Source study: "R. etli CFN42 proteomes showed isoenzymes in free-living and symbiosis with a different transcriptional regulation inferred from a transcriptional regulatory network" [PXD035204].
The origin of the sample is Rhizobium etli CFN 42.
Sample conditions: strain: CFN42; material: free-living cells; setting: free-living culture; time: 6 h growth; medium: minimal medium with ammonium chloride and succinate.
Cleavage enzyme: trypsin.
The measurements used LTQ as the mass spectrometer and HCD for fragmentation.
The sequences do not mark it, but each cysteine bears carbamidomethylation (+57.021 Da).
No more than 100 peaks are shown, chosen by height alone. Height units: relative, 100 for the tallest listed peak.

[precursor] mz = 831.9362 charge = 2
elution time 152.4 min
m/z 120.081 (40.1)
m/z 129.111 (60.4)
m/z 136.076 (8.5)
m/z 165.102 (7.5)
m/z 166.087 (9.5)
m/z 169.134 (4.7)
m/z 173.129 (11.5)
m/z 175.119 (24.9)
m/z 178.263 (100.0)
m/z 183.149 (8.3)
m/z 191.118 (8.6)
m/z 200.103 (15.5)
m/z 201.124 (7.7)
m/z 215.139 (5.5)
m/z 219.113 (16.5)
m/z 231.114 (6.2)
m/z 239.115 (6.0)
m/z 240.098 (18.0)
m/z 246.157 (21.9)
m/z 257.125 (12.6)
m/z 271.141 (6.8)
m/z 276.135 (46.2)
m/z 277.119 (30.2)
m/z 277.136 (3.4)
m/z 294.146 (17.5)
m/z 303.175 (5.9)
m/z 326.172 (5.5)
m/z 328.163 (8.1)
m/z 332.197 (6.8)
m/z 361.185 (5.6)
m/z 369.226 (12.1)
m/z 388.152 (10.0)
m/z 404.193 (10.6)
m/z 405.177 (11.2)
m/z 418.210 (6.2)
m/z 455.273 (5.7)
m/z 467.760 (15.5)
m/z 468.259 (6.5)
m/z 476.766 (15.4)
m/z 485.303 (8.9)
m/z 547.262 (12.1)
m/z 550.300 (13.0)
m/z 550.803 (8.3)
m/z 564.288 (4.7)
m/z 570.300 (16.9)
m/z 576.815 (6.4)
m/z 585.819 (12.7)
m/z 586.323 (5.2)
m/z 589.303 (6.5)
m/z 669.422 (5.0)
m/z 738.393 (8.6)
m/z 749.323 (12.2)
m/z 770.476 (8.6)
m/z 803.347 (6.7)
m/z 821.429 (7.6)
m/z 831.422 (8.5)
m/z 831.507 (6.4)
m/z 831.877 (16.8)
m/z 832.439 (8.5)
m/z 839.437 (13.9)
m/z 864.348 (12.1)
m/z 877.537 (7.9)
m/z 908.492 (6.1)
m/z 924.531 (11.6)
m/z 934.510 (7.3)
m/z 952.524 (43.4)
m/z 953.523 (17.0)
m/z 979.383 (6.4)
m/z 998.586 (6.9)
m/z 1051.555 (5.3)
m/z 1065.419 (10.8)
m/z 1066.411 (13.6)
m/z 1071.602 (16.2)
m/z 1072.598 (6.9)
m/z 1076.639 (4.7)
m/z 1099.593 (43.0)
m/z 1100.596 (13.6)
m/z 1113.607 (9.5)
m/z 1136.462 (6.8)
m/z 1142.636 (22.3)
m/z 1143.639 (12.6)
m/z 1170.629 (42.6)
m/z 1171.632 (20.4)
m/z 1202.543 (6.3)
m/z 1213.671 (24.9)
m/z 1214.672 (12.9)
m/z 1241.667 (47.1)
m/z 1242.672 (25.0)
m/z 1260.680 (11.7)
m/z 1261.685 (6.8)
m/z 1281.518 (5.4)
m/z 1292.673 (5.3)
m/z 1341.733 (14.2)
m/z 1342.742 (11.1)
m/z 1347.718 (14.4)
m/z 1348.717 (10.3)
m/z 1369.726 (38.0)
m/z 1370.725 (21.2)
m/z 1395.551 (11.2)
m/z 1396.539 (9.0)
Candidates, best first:
1. ANLRDPATLFAAQQF	almost certain
Modifications: none; Elemental formula: C75H115N21O22; Explained intensity: 55%; Cleavages seen: 10 of 14; Taxon: Rhizobium etli; Cleavage: one end was not made by the enzyme; Order not shown by the fragments: A1-R4, P6-A7
Annotation:
120.081	Imm-F
166.087	y1+
271.141	internal AAQ
276.135	y2-H2O+
277.119	y2-NH3+
277.136	y2-H2O+ iso1
294.146	y2+
328.163	internal AQQ
332.197	internal LFA
361.185	b7-NH3++
404.193	y3-H2O+
405.177	y3-NH3+
418.210	internal FAAQ
455.273	b4+
467.760	b9-H2O++
468.259	b9-H2O++ iso1
476.766	b9++
550.300	b10++
550.803	b10++ iso1
570.300	b5+
576.815	b11-H2O++
585.819	b11++
586.323	b11++ iso1
738.393	b7+
821.429	b8-H2O+
839.437	b8+
924.531	a9+
934.510	b9-H2O+
952.524	b9+
953.523	b9+ iso1
1071.602	a10+
1072.598	a10+ iso1
1099.593	b10+
1100.596	b10+ iso1
1142.636	a11+
1143.639	a11+ iso1
1170.629	b11+
1171.632	b11+ iso1
1213.671	a12+
1214.672	a12+ iso1
1241.667	b12+
1242.672	b12+ iso1
1341.733	a13+
1342.742	a13+ iso1
1369.726	b13+
1370.725	b13+ iso1